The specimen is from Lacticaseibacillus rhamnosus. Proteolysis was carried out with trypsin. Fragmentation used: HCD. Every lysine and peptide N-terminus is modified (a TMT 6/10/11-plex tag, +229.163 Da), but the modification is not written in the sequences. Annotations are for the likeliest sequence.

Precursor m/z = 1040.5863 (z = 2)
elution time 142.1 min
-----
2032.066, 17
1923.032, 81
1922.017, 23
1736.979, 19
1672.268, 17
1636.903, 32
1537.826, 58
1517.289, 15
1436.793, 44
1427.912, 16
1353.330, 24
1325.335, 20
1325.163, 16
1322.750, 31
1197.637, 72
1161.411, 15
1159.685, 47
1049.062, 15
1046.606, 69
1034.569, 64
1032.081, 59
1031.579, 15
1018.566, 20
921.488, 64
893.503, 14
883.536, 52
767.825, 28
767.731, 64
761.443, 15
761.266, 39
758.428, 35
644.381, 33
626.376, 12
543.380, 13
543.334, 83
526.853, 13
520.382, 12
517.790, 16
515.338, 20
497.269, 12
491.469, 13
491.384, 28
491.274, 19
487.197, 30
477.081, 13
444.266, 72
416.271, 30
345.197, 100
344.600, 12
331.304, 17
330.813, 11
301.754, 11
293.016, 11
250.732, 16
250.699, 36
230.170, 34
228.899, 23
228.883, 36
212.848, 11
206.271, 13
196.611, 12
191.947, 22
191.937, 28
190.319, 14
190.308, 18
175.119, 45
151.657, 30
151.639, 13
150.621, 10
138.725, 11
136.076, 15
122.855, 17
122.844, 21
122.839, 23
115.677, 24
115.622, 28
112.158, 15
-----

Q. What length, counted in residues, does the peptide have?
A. Peptide length = 16 residues.

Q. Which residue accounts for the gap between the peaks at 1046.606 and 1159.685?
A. Observed difference: 113.079. Matching residue: leucine or isoleucine (L/I). Residue mass: 113.084.

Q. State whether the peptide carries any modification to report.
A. None.

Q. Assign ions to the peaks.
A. 136.076 imm Y; 175.119 y1; 230.170 cleaved tag; 345.197 b1; 416.271 a2; 444.266 b2; 497.269 internal PNTLA; 515.338 a3; 543.334 b3; 626.376 b4-H2O; 644.381 b4; 758.428 b5; 883.536 y8; 921.488 b6; 1031.579 prec-H2O(2+); 1032.081 prec-NH3(2+); 1034.569 b7; 1046.606 y9; 1159.685 y10; 1197.637 b8; 1322.750 y11; 1436.793 y12; 1537.826 y13; 1636.903 y14

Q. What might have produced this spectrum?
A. DVVTNYIYPNTLAVLR
Confidence: very strong, 99%

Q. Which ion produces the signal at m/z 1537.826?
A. m/z: 1537.826 | Ion: y13 | Description: the last 13 residues (TNYIYPNTLAVLR), charge 1+

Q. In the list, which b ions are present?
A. b1, b2, b3, b4, b5, b6, b7 and b8.

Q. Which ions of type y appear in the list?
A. y1, y8, y9, y10, y11, y12, y13 and y14.

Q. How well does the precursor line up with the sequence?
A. The calculated m/z equals 1040.5856; accordingly, the error equals +0.6 ppm.